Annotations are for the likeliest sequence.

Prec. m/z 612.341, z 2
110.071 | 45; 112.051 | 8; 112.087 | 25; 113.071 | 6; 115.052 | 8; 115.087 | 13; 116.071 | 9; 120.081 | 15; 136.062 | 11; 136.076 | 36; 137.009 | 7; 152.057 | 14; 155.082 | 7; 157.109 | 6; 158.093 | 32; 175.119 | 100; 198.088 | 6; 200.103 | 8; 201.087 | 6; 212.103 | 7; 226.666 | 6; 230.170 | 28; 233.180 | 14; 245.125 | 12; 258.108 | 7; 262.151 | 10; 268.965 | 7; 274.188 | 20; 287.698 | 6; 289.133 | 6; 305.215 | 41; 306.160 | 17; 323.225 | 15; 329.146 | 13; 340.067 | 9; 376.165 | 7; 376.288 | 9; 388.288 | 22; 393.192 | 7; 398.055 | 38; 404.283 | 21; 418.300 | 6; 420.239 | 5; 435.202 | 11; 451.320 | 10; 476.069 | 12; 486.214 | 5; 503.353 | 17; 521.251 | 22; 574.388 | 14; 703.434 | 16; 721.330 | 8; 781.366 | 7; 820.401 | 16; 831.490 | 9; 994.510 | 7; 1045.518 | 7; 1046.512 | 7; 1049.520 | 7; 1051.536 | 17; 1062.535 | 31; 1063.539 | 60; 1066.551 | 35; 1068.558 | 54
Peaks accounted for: 112.087 = R-NH3 immonium, 157.109 = y(1)-H2O, 158.093 = y(1)-NH3, 175.119 = y(1), 245.125 = y(2)-NH3, 262.151 = y(2), 305.215 = cleaved tag, 329.146 = internal AEQ, 376.165 = y(3)-NH3, 376.288 = a(1), 393.192 = y(3), 404.283 = b(1), 503.353 = b(2), 521.251 = y(4), 574.388 = b(3), 703.434 = b(4), 721.330 = y(6), 820.401 = y(7), 831.490 = b(5)
Best hit: (+304.21)-VVAEQMSR
Certainty: 99%
Mods: a TMTpro tag on the N-terminus; Calculated monoisotopic mass: 1222.6664 Da; Backbone bonds with an ion: 7 of 7; From protein: Microtubule-actin cross-linking factor 1, isoforms 1/2/3/4/5 (MACF1, Q9UPN3); Species: Homo sapiens; Order taken from the database: none

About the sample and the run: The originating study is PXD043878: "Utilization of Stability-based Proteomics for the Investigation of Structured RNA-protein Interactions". In terms of species, the sample is from Homo sapiens. Conditions of this sample: strain: LNCaP; material: nuclear lysate. Cleavage enzyme: trypsin. The instrument in this experiment was Orbitrap Exploris 480; ions were fragmented by HCD.